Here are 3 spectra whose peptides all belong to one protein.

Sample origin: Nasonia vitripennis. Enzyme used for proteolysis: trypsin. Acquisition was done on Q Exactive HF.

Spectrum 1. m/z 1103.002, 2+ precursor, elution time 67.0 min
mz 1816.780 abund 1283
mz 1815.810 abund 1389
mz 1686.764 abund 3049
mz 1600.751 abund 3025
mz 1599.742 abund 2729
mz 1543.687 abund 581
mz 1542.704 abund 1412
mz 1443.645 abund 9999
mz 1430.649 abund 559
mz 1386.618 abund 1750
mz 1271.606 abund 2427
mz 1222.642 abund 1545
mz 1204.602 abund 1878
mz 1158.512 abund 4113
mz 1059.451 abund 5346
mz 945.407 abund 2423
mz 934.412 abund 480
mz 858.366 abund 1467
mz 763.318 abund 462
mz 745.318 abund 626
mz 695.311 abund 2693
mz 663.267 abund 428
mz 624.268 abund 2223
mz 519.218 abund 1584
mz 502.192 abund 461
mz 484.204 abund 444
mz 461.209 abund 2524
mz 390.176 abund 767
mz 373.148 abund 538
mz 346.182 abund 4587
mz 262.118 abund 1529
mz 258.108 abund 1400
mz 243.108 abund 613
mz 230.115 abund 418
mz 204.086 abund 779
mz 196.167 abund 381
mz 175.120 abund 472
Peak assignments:
175.120 y1
230.115 internal QE-CO
243.108 internal NQ
258.108 internal QE
262.118 b2
346.182 y3
373.148 b3-NH3
390.176 b3
461.209 y4
502.192 b4-NH3
519.218 b4
624.268 y5
663.267 b6
695.311 y6
745.318 b7-NH3
858.366 y7
945.407 y8
1059.451 y9
1158.512 y10
1271.606 y11
1386.618 y12
1443.645 y13
1542.704 y14
1599.742 y15
1600.751 y15 iso1
1686.764 y16
1815.810 y17
Interpretation: FNQESGVGDIVNSYAYDGNR (0.99)

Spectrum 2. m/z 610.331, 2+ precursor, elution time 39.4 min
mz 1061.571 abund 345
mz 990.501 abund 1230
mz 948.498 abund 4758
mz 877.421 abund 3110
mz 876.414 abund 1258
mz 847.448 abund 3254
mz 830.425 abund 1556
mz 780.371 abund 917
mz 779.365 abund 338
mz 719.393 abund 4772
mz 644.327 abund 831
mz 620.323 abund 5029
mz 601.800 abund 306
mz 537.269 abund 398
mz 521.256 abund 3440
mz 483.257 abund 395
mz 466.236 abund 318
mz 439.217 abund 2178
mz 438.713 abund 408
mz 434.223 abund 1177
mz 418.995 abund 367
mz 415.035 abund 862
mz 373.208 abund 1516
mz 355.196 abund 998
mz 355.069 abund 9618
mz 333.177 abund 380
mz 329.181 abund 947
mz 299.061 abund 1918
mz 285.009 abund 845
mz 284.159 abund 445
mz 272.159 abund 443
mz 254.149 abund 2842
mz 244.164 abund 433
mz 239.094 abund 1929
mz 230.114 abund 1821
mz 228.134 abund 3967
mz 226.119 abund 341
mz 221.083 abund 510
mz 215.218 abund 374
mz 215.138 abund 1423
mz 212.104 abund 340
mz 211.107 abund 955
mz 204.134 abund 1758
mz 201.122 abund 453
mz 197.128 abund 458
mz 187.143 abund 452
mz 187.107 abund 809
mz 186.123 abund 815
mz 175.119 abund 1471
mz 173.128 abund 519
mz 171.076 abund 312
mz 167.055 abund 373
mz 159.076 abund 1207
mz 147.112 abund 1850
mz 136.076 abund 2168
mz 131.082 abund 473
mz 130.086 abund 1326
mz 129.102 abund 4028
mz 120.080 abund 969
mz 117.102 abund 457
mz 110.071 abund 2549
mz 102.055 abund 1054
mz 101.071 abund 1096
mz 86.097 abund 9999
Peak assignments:
86.097 immonium L/I
101.071 immonium Q
102.055 immonium E
129.102 y1-H2O
130.086 y1-NH3
131.082 a2
147.112 y1
159.076 b2
173.128 internal SI-CO
186.123 y2-H2O
187.107 y2-NH3
187.143 internal IT-CO
197.128 internal IT-H2O
201.122 internal SI
204.134 y2
212.104 internal TQ-H2O
215.138 internal IT
228.134 internal QV
230.114 internal TQ
244.164 a3
254.149 b3-H2O
272.159 b3
329.181 internal TQV
333.177 y3
355.196 b4-H2O
373.208 b4
434.223 y4
466.236 y9-NH3 2+
483.257 b5-H2O
521.256 y5
620.323 y6
719.393 y7
830.425 y8-NH3
847.448 y8
948.498 y9
1061.571 y10
Interpretation: ASITQVVSTEGK (0.99)

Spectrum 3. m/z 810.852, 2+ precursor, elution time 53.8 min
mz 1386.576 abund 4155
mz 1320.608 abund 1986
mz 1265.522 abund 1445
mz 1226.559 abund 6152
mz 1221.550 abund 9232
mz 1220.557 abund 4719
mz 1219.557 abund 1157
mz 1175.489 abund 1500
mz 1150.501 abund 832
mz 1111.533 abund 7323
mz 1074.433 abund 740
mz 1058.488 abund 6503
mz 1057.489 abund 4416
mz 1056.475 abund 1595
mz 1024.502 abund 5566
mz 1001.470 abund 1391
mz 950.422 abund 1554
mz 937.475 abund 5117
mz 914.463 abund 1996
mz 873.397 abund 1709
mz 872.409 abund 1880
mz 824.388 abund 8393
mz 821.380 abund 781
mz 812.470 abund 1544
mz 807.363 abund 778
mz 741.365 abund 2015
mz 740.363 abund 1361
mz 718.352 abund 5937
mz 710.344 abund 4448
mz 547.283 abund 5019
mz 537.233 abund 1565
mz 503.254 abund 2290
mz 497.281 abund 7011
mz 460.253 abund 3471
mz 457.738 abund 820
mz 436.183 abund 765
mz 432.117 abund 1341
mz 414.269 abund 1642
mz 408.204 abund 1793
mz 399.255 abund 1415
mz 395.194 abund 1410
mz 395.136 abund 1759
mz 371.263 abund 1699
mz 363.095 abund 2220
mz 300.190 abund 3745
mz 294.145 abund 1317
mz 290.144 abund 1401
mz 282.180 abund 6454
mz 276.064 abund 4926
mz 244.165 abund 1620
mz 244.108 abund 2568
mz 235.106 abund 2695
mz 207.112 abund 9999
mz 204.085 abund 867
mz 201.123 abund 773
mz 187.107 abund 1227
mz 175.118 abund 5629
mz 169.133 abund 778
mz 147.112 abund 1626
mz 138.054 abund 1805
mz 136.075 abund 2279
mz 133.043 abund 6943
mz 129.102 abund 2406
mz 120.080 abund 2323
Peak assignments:
120.080 immonium F
133.043 immonium C(cam)
136.075 immonium Y
175.118 y1
201.123 internal SI
207.112 a2
235.106 b2
276.064 internal C[+57.0215]D
290.144 y2
363.095 internal C[+57.0215]DS
395.136 b3
460.253 y4
547.283 y5
710.344 y6
807.363 y7-NH3
824.388 y7
937.475 y8
1024.502 y9
1111.533 y10
1226.559 y11
1386.576 y12
Interpretation: SFC[+57.0215]DSSINYSGIDR (0.99)
Further peaks fit a co-eluting peptide: KM[+15.9949]AASVNPVIEVTENSGEYTM[+15.9949]K (3+), giving y1 147.112, y2 294.145, y3 395.194, b7 718.352, y9 1074.433, y10 1175.489

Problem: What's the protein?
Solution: RING-type E3 ubiquitin transferase (100123630, A0A7M7IXW0).

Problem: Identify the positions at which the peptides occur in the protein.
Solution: FNQESGVGDIVNSYAYDGNR (136-155), SFCDSSINYSGIDR (549-562), ASITQVVSTEGK (1231-1242).

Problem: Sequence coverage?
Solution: 46 of its 1267 residues (4%).